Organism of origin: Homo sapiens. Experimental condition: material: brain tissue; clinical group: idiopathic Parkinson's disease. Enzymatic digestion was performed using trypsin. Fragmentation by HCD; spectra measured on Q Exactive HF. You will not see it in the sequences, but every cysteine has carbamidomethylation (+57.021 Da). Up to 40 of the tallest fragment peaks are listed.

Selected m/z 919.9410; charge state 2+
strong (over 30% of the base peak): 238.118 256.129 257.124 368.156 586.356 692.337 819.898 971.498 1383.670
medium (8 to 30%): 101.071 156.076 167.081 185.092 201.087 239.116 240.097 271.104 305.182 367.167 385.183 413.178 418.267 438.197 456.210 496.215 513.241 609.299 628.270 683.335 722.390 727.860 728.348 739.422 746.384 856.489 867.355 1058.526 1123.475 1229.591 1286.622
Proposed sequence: AEPSAPGGGGSPGACPALGTK
How sure: near certain, 99%
Calculated monoisotopic mass: 1837.8629 Da
Precursor mass error: +2.5 ppm
Intensity explained: 66%
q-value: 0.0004
Protein match: Reticulon-3 (RTN3, O95197)
Protein positions: 20-40
Protein's organism: Homo sapiens
Measured neutral mass: 1837.867 Da
Labelled peaks:
692.337  y(16)²⁺
1383.670  y(16)
238.118  internal-PSA-H2O
971.498  y(10)
819.898  y(19)²⁺
256.129  internal-PSA
586.356  y(6)
167.081  internal-PS-H2O
305.182  y(3)
456.210  b(5)
438.197  b(5)-H2O
413.178  internal-PGGGGS
727.860  y(17)²⁺
1286.622  y(15)
185.092  internal-PS
746.384  y(7)
201.087  b(2)
683.335  y(16)-H2O²⁺
1229.591  y(14)
1058.526  y(11)
418.267  y(4)